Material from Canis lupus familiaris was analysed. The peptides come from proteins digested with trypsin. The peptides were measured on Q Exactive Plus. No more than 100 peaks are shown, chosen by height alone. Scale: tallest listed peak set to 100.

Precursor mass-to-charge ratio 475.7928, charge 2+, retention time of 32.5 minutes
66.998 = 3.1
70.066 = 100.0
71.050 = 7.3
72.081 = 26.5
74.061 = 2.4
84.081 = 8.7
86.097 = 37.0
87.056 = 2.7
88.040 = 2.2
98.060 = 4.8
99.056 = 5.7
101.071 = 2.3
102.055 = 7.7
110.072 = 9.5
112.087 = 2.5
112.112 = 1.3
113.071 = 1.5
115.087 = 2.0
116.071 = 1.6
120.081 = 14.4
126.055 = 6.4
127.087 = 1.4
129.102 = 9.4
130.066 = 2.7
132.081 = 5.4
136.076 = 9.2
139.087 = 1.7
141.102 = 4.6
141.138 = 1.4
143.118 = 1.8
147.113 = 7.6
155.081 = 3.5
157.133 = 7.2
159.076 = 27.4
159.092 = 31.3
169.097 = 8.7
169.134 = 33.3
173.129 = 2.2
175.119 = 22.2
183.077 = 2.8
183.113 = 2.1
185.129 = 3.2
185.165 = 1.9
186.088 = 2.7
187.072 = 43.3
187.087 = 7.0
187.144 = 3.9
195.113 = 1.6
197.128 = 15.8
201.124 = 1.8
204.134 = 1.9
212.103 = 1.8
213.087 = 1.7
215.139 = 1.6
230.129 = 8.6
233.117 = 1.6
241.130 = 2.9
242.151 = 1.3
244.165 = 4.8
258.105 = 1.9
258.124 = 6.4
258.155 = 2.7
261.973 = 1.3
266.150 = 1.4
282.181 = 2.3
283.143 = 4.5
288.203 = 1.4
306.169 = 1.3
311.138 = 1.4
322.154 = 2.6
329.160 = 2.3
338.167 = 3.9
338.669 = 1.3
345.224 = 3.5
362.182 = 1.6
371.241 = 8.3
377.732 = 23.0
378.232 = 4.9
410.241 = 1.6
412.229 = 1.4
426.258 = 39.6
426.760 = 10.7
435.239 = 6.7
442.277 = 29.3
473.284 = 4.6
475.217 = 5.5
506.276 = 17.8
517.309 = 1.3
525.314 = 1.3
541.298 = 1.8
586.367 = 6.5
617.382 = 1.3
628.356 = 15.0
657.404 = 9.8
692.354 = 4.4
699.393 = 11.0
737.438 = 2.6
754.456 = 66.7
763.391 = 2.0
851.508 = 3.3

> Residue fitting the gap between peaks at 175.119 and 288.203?
Delta = 113.084; match: leucine or isoleucine (L/I) (residue mass 113.084).

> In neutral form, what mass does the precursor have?
With 1.00728 as the proton mass, (m/z − 1.00728) × 2 = 949.571 Da.

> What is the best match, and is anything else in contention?
VPPAIQGLR
Confidence in the match: 99%

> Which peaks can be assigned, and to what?
imm(P) 70.066, imm(V) 72.081, imm(L/I) 86.097, imm(Q) 101.071, imm(R-NH3) 112.087, PA-CO internal 141.102, AI-CO internal 157.133, PA internal 169.097, a2 169.134, y1 175.119, AI internal 185.129, QG internal 186.088, PP internal 195.113, b2 197.128, IQ internal 242.151, PPA internal 266.150, PAI internal 282.181, y2 288.203, y3 345.224, y7++ 377.732, y7++ M+1 378.232, PAIQ internal 410.241, y8++ 426.258, y8++ M+1 426.760, y4 473.284, y5 586.367, y6 657.404, y7 754.456, y8 851.508
Looks chimeric with: GEAWALM[Oxidation]R [z=2] - b2 187.072, y2 322.154, y3 435.239, y4 506.276, y5 692.354, y6 763.391